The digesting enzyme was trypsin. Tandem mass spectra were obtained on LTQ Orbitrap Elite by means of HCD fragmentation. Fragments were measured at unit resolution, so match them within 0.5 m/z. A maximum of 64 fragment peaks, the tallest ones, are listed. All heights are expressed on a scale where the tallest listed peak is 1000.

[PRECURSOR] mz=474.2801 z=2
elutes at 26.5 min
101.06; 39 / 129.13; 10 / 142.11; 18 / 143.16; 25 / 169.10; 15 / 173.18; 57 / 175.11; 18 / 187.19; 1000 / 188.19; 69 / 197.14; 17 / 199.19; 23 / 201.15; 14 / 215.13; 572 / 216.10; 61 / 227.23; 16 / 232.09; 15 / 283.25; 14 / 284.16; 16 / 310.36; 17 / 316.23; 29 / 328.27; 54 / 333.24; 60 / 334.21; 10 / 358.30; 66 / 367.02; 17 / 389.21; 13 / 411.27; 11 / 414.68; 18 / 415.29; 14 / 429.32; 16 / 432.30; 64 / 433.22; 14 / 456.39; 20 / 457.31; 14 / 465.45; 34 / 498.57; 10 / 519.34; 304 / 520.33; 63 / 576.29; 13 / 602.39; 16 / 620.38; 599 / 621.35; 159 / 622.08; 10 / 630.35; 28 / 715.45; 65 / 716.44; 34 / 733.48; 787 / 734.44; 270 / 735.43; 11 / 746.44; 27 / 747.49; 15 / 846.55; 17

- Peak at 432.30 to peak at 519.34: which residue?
  They sit 87.04 apart, and that matches serine (S) (residue mass 87.03).

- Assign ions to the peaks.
  333.24 = y3 +TGR, 432.30 = y4 +V, 519.34 = y5 +S, 620.38 = y6 +T, 733.48 = y7 +L, 215.13 = b2 +TL, 328.27 = b3 +L, 316.23 = y3-NH3, 715.45 = y7-H2O, 358.30 = y7-H2O^2, 187.19 = a2, 465.45 = p-H2O^2, 433.22 = y4 M+1, 520.33 = y5 M+1, 621.35 = y6 M+1, 734.44 = y7 M+1

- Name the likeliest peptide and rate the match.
  TLLTSVTGR (high, 99%)

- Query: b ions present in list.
  b2 and b3.

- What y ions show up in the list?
  y3, y4, y5, y6 and y7.